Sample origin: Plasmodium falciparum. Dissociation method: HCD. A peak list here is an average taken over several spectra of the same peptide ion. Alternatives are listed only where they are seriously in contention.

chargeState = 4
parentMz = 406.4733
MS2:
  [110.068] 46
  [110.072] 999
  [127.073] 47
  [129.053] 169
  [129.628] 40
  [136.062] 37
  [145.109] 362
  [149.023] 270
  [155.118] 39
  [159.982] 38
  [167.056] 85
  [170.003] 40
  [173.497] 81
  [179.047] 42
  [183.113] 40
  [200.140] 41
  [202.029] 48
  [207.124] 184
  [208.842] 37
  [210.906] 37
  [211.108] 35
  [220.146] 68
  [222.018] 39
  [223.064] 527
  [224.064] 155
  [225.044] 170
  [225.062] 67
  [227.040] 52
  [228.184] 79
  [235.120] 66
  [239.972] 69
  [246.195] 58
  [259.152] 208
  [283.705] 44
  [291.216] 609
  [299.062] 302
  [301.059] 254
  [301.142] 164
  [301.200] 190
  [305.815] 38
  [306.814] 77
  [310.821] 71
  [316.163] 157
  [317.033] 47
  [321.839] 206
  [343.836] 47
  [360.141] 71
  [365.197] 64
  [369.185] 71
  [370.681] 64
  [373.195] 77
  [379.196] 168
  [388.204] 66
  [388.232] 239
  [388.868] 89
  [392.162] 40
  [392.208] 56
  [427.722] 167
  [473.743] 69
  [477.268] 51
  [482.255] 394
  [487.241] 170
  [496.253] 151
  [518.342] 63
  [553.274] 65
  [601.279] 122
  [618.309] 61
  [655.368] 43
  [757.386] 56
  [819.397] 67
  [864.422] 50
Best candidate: (+144.10)-NNNNRPHNLNK(+144.10), 0.99
Formula: C61[13C]6H111N25[15N]2O20
Intensity explained: 45%
Residues whose order the peaks leave open: L9-N10
Fragment annotation:
- 291.216: y1+
- 518.342: y3+
- 259.152: b1+
- 373.195: b2+
- 487.241: b3+
- 601.279: b4+
- 757.386: b5+
- 379.196: b5++
- 427.722: b6++
- 496.253: b7++
- 553.274: b8++
- 369.185: b8+++
- 388.232: y2-NH3+
- 370.681: b5-NH3++
- 365.197: internal HNL
- 482.255: internal NNRP
- 110.072: imm H
- 145.109: whole tag